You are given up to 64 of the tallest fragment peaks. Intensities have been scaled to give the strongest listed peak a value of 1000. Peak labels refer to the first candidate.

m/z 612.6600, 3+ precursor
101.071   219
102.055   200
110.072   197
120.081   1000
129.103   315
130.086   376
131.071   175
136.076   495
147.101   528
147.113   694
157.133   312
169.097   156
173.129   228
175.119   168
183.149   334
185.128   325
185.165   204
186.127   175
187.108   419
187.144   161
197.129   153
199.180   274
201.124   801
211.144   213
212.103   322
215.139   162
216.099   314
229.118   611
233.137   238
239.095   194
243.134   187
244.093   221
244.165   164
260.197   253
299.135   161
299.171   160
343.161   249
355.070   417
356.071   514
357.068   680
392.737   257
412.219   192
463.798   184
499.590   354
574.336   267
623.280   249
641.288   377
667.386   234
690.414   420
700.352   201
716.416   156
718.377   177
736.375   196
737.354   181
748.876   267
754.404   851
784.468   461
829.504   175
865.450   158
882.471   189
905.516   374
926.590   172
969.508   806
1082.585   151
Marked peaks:
mz,ion
147.113,y1 +K
260.197,y2 +L
187.144,y3++ +L
667.386,y5 +FM[+15.9949]
882.471,y7 +QS
969.508,y8 +S
1082.585,y9 +I
229.118,b2 +VE
343.161,b3 +N
641.288,b6 +PNS
129.103,y1-H2O
130.086,y1-NH3
690.414,y6-CH4SO
865.450,y7-NH3
623.280,b6-H2O
737.354,b7-NH3
201.124,a2
299.135,int. PNS
412.219,int. PNSL
101.071,immonium Q
102.055,immonium E
120.081,immonium F
Candidate peptides:
#1 VENPNSLISQSFM[+15.9949]LLK, probability 0.99
Theoretical neutral mass: 1834.9499 Da
Mass error: +4.5 ppm
Cleavages seen: 10 of 15
From protein: Ankyrin-3 (ANK3, Q12955)
Position in protein: 4124-4139
Species: Homo sapiens
Measured neutral mass: 1834.958 Da
Order taken from the database: V1-E2, P4-S6, Q10-S11, F12-M13

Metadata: Taxon: Homo sapiens. The proteins were cleaved with trypsin. Fragmentation by HCD.